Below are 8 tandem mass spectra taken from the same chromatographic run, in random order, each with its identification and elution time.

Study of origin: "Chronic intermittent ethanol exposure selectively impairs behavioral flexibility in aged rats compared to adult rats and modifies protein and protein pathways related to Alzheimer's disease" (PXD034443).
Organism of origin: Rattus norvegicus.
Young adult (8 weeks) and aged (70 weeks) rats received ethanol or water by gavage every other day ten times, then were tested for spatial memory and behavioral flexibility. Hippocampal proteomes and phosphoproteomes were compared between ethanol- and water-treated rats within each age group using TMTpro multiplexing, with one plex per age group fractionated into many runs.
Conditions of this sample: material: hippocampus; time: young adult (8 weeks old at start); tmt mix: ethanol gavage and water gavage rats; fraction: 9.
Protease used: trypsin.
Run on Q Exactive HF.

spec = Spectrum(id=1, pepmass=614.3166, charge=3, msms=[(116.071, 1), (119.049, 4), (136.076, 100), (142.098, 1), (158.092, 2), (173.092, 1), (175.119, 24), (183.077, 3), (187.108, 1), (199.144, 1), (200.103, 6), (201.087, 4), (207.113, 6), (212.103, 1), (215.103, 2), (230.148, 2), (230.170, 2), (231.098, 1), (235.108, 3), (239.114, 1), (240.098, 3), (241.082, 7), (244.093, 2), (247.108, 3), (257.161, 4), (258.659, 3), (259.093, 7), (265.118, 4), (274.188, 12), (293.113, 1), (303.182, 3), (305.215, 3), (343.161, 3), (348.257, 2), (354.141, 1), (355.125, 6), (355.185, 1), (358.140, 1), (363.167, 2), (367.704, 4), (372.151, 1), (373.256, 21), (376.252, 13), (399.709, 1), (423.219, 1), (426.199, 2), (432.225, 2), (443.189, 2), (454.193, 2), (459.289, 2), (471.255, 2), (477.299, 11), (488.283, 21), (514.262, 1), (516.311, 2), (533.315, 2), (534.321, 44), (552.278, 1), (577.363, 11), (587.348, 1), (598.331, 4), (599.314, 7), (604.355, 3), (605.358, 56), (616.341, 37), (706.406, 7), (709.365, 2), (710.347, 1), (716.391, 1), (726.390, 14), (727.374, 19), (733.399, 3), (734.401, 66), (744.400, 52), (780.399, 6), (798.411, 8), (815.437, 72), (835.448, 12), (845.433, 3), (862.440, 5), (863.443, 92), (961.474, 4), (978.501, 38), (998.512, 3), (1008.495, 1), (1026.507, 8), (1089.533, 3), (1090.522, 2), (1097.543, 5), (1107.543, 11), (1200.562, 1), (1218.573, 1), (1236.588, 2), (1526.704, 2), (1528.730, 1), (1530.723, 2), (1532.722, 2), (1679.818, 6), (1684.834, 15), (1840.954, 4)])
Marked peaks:
  175.119 y1
  274.188 y2
  373.256 y3
  488.283 y4
  616.341 y5
  744.400 y6
  815.437 y7
  978.501 y8
  1107.543 y9
  1236.588 y10
  376.252 b1
  477.299 b2
  534.321 b3
  605.358 b4
  734.401 b5
  863.443 b6
  1026.507 b7
  1097.543 b8
  158.092 y1-NH3
  257.161 y2-NH3
  471.255 y4-NH3
  598.331 y5-H2O
  599.314 y5-NH3
  726.390 y6-H2O
  727.374 y6-NH3
  798.411 y7-NH3
  399.709 y7-NH3(2+)
  961.474 y8-NH3
  1089.533 y9-H2O
  1090.522 y9-NH3
  1218.573 y10-H2O
  459.289 b2-H2O
  516.311 b3-H2O
  587.348 b4-H2O
  716.391 b5-H2O
  845.433 b6-H2O
  1008.495 b7-H2O
  348.257 a1
  577.363 a4
  706.406 a5
  835.448 a6
  998.512 a7
  173.092 int AE-CO
  183.077 int AE-H2O
  187.108 int DV-CO
  199.144 int VV
  200.103 int AQ
  201.087 int AE
  207.113 int YA-CO
  215.103 int DV
  231.098 int EE-CO
  235.108 int YA
  241.082 int EE-H2O
  244.093 int QD
  259.093 int EE
  265.118 int EY-CO
  293.113 int EY
  343.161 int QDV
  363.167 int YAQ
  372.151 int QQD
  443.189 int AQQD
  136.076 imm(Y)
  305.215 cleaved tag
Putative IDs:
1. [TMTpro]-ATGAEEYAQQDVVR - 0.99
Eluted at 51.4 min

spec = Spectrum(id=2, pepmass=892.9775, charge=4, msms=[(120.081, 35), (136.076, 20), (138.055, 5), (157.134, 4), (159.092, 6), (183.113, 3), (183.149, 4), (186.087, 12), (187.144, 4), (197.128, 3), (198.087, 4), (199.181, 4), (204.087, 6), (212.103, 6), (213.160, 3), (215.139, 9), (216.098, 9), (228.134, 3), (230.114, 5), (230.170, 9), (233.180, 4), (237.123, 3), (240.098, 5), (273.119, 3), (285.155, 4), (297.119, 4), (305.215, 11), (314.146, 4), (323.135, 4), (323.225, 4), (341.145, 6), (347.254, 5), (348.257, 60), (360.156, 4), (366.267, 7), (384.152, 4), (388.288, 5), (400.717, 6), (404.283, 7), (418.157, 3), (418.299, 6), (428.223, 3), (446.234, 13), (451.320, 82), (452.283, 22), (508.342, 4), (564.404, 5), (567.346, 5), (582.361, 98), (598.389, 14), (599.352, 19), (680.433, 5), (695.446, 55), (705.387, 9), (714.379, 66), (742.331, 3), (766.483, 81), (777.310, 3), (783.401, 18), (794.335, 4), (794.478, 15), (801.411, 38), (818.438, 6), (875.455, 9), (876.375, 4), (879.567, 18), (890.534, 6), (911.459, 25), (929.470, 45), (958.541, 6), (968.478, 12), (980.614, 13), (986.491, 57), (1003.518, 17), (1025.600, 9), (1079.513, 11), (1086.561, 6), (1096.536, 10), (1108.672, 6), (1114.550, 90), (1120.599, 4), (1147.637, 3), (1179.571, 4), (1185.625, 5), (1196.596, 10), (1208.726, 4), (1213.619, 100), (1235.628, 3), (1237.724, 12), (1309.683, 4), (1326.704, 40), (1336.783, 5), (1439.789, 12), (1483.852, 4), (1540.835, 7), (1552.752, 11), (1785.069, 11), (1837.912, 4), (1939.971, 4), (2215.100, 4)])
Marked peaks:
  451.320 y1
  582.361 y2
  695.446 y3
  766.483 y4
  879.567 y5
  980.614 y6
  1108.672 y7
  1237.724 y8
  1336.783 y9
  1483.852 y10
  452.283 b1
  599.352 b2
  714.379 b3
  801.411 b4
  929.470 b5
  986.491 b6
  1114.550 b7
  1213.619 b8
  1326.704 b9
  1439.789 b10
  1540.835 b11
  783.401 b4-H2O
  911.459 b5-H2O
  968.478 b6-H2O
  1096.536 b7-H2O
  1196.596 b8-NH3
  1309.683 b9-NH3
  1939.971 b15-H2O
  2215.100 b17-H2O
  1086.561 a7
  1185.625 a8
  186.087 int QG
  187.144 int LT-CO
  197.128 int LT-H2O
  198.087 int SQ-H2O
  212.103 int TQ-H2O
  213.160 int VL
  215.139 int LT
  216.098 int SQ
  228.134 int QV
  230.114 int TQ
  273.119 int SQG
  285.155 int GQV
  314.146 int QGQ
  418.157 int TDSN
  120.081 imm(F)
  305.215 cleaved tag
Putative IDs:
1. [TMTpro]-FFDSQGQVLLTDSNTQFVEQTIAIMK[TMTpro] - 0.99
Eluted at 106.7 min

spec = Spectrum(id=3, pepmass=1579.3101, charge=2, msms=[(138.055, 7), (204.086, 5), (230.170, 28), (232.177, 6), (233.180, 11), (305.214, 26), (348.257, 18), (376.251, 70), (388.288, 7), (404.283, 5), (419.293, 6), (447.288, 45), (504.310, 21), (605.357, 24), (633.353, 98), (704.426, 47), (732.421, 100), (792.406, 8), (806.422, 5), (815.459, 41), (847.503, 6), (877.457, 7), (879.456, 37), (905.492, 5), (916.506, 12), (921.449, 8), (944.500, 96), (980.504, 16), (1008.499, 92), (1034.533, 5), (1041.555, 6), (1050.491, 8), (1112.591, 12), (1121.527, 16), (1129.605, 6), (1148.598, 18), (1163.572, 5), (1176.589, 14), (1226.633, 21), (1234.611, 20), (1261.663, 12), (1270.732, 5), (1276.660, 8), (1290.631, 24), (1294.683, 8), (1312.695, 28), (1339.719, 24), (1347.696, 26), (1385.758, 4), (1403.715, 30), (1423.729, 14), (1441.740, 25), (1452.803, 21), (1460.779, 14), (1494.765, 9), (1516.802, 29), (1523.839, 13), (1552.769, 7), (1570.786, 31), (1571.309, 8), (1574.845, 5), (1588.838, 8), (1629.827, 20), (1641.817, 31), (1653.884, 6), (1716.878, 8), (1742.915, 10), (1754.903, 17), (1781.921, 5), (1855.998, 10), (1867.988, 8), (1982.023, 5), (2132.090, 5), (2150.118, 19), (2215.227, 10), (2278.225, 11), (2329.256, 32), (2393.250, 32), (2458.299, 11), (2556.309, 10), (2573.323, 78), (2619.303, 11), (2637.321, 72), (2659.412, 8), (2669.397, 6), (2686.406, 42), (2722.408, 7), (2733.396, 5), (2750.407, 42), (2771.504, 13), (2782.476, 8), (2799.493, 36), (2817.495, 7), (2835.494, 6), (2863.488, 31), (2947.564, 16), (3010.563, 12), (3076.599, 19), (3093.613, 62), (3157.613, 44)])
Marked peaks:
  1312.695 y8
  1441.740 y9
  1570.786 y10
  1641.817 y11
  1754.903 y12
  1867.988 y13
  1982.023 y14
  2150.118 y16
  376.251 b1
  447.288 b2
  504.310 b3
  633.353 b4
  732.421 b5
  879.456 b6
  1008.499 b7
  1176.589 b9
  1290.631 b10
  1403.715 b11
  1516.802 b12
  1716.878 b14
  2278.225 b16
  2393.250 b17
  2637.321 b19
  2750.407 b20
  2863.488 b21
  3010.563 b22
  1294.683 y8-H2O
  1423.729 y9-H2O
  1552.769 y10-H2O
  2132.090 y16-H2O
  815.459 b6-CH4SO
  944.500 b7-CH4SO
  1041.555 b8-CH4SO
  1112.591 b9-CH4SO
  1226.633 b10-CH4SO
  1339.719 b11-CH4SO
  1452.803 b12-CH4SO
  1523.839 b13-CH4SO
  1781.921 b15-CH4SO
  2329.256 b17-CH4SO
  2458.299 b18-CH4SO
  2573.323 b19-CH4SO
  2619.303 b19-H2O
  2686.406 b20-CH4SO
  2733.396 b20-NH3
  2799.493 b21-CH4SO
  348.257 a1
  419.293 a2
  605.357 a4
  704.426 a5
  980.504 a7
  1148.598 a9
  2722.408 a20
  2835.494 a21
  3157.613 p
  792.406 int K[TMTpro]DED
  806.422 int EEK[TMTpro]D
  305.214 cleaved tag
Putative IDs:
1. [TMTpro]-AAGEVM[Oxidation]EPANLLAEEK[TMTpro]DEDLLFE - 0.99
Eluted at 101.2 min

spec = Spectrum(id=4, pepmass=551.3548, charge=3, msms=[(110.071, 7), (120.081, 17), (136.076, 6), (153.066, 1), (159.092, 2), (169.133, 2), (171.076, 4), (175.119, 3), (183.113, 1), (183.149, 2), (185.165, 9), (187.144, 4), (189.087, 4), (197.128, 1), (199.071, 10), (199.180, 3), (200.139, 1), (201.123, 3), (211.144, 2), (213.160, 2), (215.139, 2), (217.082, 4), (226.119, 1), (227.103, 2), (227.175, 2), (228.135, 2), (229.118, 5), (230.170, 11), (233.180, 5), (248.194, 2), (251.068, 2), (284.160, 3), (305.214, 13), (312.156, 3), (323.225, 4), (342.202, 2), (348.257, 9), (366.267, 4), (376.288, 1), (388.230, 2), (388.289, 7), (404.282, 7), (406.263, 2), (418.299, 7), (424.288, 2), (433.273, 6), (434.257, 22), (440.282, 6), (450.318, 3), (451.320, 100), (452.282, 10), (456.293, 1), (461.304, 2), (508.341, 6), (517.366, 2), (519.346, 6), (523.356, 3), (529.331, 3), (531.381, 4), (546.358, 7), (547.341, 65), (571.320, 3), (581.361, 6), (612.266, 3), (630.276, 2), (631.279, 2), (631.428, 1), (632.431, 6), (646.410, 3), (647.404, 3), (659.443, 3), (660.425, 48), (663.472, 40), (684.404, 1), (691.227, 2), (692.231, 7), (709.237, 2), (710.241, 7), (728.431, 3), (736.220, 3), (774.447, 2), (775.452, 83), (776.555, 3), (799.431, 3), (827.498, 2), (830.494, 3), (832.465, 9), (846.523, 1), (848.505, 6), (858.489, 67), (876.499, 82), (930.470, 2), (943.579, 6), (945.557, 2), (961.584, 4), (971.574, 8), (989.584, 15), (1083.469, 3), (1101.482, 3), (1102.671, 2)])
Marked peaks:
  451.320 y1
  663.472 y3
  776.555 y4
  434.257 b1
  547.341 b2
  660.425 b3
  775.452 b4
  876.499 b5
  989.584 b6
  1102.671 b7
  529.331 b2-H2O
  858.489 b5-H2O
  971.574 b6-H2O
  406.263 a1
  519.346 a2
  632.431 a3
  848.505 a5
  961.584 a6
  185.165 int LV-CO
  187.144 int TI-CO
  189.087 int DT-CO
  197.128 int TI-H2O
  199.071 int DT-H2O
  199.180 int LI-CO
  201.123 int ID-CO
  213.160 int LV
  215.139 int TI
  217.082 int DT
  227.175 int LI
  229.118 int ID
  342.202 int LID
  305.214 cleaved tag
Putative IDs:
1. [TMTpro]-ELIDTILVK[TMTpro] - 0.99
Eluted at 98.2 min

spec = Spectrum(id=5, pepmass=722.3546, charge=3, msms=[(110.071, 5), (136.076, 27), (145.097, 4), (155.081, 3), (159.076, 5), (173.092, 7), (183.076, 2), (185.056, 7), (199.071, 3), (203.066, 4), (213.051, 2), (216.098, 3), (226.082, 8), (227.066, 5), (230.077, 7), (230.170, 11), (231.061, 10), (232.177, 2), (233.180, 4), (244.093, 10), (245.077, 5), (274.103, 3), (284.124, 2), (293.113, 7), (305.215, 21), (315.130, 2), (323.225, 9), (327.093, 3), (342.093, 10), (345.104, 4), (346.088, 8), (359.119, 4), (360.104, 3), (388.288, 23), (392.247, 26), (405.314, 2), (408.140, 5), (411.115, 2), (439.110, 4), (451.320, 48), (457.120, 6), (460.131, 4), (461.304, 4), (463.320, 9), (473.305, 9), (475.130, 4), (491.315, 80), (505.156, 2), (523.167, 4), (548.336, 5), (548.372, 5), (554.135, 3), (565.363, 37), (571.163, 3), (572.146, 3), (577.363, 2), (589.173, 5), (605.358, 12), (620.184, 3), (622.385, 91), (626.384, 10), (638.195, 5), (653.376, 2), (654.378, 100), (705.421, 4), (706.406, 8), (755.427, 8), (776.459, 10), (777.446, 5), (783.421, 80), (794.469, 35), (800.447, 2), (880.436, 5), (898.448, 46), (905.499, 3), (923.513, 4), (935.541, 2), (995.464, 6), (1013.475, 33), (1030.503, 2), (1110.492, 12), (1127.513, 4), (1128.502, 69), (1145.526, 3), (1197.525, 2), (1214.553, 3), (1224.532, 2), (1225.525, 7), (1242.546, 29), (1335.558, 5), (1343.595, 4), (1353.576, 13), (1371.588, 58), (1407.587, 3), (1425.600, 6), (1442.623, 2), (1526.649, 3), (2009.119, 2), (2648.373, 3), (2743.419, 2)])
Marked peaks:
  451.320 y1
  565.363 y2
  622.385 y3
  794.469 y5
  923.513 y6
  392.247 b1
  491.315 b2
  654.378 b3
  783.421 b4
  898.448 b5
  1013.475 b6
  1128.502 b7
  1242.546 b8
  1371.588 b9
  1442.623 b10
  548.336 y2-NH3
  605.358 y3-NH3
  705.421 y4-H2O
  706.406 y4-NH3
  776.459 y5-H2O
  777.446 y5-NH3
  905.499 y6-H2O
  473.305 b2-H2O
  880.436 b5-H2O
  995.464 b6-H2O
  1110.492 b7-H2O
  1224.532 b8-H2O
  1225.525 b8-NH3
  1353.576 b9-H2O
  1425.600 b10-NH3
  1526.649 b11-NH3
  463.320 a2
  626.384 a3
  755.427 a4
  1214.553 a8
  1343.595 a9
  145.097 int AT-CO
  155.081 int AT-H2O
  159.076 int TG
  173.092 int AT
  203.066 int DD-CO
  216.098 int NE-CO
  226.082 int NE-H2O
  227.066 int ED-H2O
  230.077 int DN
  231.061 int DD
  244.093 int NE
  245.077 int ED
  293.113 int YE
  315.130 int NEA
  342.093 int EDD-H2O
  345.104 int DDN
  346.088 int DDD
  359.119 int DNE
  360.104 int EDD
  408.140 int YED
  460.131 int DDDN
  475.130 int EDDD
  523.167 int YEDD
  136.076 imm(Y)
  305.215 cleaved tag
Putative IDs:
1. [TMTpro]-SVYEDDDNEATGNK[TMTpro] - 0.99
Eluted at 47.3 min

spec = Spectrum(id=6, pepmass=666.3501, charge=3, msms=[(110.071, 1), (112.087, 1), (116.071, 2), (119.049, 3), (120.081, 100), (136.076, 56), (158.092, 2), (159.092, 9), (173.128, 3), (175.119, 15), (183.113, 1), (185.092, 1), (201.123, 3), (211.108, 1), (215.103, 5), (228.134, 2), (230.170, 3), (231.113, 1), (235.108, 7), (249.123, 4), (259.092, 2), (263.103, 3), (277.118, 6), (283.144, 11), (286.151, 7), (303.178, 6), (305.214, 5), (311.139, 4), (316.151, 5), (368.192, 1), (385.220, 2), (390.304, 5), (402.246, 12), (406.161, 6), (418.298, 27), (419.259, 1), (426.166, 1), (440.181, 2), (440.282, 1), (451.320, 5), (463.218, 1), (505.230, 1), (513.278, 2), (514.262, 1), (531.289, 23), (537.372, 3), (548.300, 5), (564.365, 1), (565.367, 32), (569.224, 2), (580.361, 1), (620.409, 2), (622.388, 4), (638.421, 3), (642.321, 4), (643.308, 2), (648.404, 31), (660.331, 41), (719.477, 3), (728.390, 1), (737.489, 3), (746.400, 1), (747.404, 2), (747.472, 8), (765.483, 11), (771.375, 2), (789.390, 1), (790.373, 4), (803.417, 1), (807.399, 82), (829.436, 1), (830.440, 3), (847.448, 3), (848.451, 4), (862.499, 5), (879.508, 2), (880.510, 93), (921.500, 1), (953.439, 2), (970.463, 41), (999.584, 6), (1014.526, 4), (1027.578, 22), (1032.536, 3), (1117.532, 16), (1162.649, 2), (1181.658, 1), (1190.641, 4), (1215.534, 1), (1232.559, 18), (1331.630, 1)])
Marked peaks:
  175.119 y1
  303.178 y2
  402.246 y3
  531.289 y4
  660.331 y5
  807.399 y6
  970.463 y7
  1117.532 y8
  1232.559 y9
  1331.630 y10
  790.373 y12(2+)
  418.298 b1
  565.367 b2
  765.483 b4
  880.510 b5
  1027.578 b6
  1190.641 b7
  158.092 y1-NH3
  286.151 y2-NH3
  385.220 y3-NH3
  513.278 y4-H2O
  514.262 y4-NH3
  642.321 y5-H2O
  643.308 y5-NH3
  789.390 y6-H2O
  953.439 y7-NH3
  1215.534 y9-NH3
  648.404 b3-H2O
  747.472 b4-H2O
  862.499 b5-H2O
  390.304 a1
  537.372 a2
  638.421 a3
  737.489 a4
  999.584 a6
  1162.649 a7
  173.128 int TV-CO
  183.113 int TV-H2O
  201.123 int TV
  215.103 int VD
  228.134 int VQ
  231.113 int FT-H2O
  235.108 int DF-CO
  249.123 int FT
  259.092 int EE
  263.103 int DF
  277.118 int FE
  283.144 int FY-CO
  311.139 int FY
  316.151 int TVD
  406.161 int FEE
  426.166 int DFY
  440.181 int YFE
  463.218 int FTVD
  505.230 int FEEV
  569.224 int YFEE
  112.087 imm(R-NH3)
  120.081 imm(F)
  136.076 imm(Y)
  305.214 cleaved tag
Putative IDs:
1. [TMTpro]-LFTVDFYFEEVQR - 0.99
Eluted at 105.5 min

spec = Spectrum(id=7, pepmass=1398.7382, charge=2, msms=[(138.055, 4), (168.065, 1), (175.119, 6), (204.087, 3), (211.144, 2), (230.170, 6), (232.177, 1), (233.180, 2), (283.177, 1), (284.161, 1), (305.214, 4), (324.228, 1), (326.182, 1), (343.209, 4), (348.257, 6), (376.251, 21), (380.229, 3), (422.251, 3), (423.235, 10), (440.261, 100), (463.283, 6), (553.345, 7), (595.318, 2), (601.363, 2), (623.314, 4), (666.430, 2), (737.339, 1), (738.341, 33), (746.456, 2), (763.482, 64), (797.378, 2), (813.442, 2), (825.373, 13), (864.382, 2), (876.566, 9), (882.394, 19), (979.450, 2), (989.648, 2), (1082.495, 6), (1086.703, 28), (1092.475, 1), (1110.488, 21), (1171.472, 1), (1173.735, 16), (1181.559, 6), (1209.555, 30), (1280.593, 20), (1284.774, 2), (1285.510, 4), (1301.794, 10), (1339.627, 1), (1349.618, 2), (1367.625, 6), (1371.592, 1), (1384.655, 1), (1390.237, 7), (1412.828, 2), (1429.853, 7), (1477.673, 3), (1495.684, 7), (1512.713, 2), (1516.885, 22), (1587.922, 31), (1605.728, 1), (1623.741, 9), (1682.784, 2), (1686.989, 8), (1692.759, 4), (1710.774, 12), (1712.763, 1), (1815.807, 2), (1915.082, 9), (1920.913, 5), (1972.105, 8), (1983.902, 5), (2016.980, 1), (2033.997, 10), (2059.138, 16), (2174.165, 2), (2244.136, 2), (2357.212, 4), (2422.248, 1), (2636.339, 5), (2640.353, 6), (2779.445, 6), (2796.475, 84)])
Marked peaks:
  175.119 y1
  343.209 y3
  440.261 y4
  553.345 y5
  666.430 y6
  763.482 y7
  876.566 y8
  989.648 y9
  1086.703 y10
  1173.735 y11
  1301.794 y12
  1429.853 y13
  1516.885 y14
  1587.922 y15
  1686.989 y16
  1915.082 y18
  1972.105 y19
  2059.138 y20
  2174.165 y21
  376.251 b1
  463.283 b2
  623.314 b3
  738.341 b4
  825.373 b5
  882.394 b6
  979.450 b7
  1110.488 b8
  1209.555 b9
  1280.593 b10
  1367.625 b11
  1495.684 b12
  1623.741 b13
  1710.774 b14
  1920.913 b16
  2033.997 b17
  2244.136 b19
  2357.212 b20
  326.182 y3-NH3
  422.251 y4-H2O
  423.235 y4-NH3
  746.456 y7-NH3
  1284.774 y12-NH3
  1412.828 y13-NH3
  864.382 b6-H2O
  1092.475 b8-H2O
  1349.618 b11-H2O
  1477.673 b12-H2O
  1605.728 b13-H2O
  1692.759 b14-H2O
  2016.980 b17-NH3
  348.257 a1
  595.318 a3
  797.378 a5
  1082.495 a8
  1181.559 a9
  1339.627 a11
  1682.784 a14
  1390.237 p-NH3(2+)
  2796.475 p
  211.144 int PL
  324.228 int PLL
  305.214 cleaved tag
Putative IDs:
1. [TMTpro]-ASC[Carbamidomethyl]DSGPMVASQQSPLLPLIPPAR - 0.99
Probable co-eluting peptide: [TMTpro]-APGAPDPAPGGWGWGWAGGGGWAGGSR (2+, m/z 1398.67): b4 601.363, b6 813.442, y19 1815.807, y21 1983.902
Eluted at 98.3 min

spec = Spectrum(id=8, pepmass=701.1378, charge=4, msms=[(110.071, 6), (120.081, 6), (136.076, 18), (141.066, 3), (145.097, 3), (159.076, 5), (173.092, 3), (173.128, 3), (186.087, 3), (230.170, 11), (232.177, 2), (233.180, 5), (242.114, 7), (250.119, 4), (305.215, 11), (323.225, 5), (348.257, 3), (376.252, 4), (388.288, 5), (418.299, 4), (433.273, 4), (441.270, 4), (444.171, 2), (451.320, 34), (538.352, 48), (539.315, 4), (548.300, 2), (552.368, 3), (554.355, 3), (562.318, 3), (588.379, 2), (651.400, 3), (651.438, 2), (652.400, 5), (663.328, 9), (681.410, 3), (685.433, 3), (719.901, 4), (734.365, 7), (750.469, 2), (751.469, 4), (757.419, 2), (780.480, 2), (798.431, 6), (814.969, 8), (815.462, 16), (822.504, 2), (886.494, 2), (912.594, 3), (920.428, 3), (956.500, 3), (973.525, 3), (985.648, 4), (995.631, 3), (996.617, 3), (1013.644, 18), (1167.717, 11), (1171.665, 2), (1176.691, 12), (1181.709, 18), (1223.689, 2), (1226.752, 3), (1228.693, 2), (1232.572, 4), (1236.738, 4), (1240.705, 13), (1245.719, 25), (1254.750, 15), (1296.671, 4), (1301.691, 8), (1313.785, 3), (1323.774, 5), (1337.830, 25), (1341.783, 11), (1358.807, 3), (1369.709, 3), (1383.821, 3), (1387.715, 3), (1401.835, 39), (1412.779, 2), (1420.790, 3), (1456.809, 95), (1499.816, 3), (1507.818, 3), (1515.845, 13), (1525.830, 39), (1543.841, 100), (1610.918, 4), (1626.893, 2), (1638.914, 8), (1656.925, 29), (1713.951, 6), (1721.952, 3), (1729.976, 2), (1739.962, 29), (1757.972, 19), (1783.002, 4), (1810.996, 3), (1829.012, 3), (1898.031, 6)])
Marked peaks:
  451.320 y1
  538.352 y2
  815.462 y4
  886.494 y5
  973.525 y6
  418.299 b1
  912.594 b5
  1013.644 b6
  1167.717 b8
  1254.750 b9
  1341.783 b10
  1456.809 b11
  1543.841 b12
  1656.925 b13
  1757.972 b14
  1829.012 b15
  798.431 y4-NH3
  956.500 y6-NH3
  685.433 b3-NH3
  995.631 b6-H2O
  996.617 b6-NH3
  1236.738 b9-H2O
  1323.774 b10-H2O
  719.901 b11-H2O(2+)
  1525.830 b12-H2O
  1638.914 b13-H2O
  1739.962 b14-H2O
  1810.996 b15-H2O
  1898.031 b16-H2O
  985.648 a6
  1226.752 a9
  1313.785 a10
  1515.845 a12
  1729.976 a14
  141.066 int AS-H2O
  145.097 int TA-CO
  159.076 int AS
  173.092 int TA
  186.087 int AN
  242.114 int PGS
  444.171 int PGSSD
  136.076 imm(Y)
  305.215 cleaved tag
Putative IDs:
1. [TMTpro]-LQRPLTPGSSDSLTASANYSK[TMTpro] - 0.99
Eluted at 65.3 min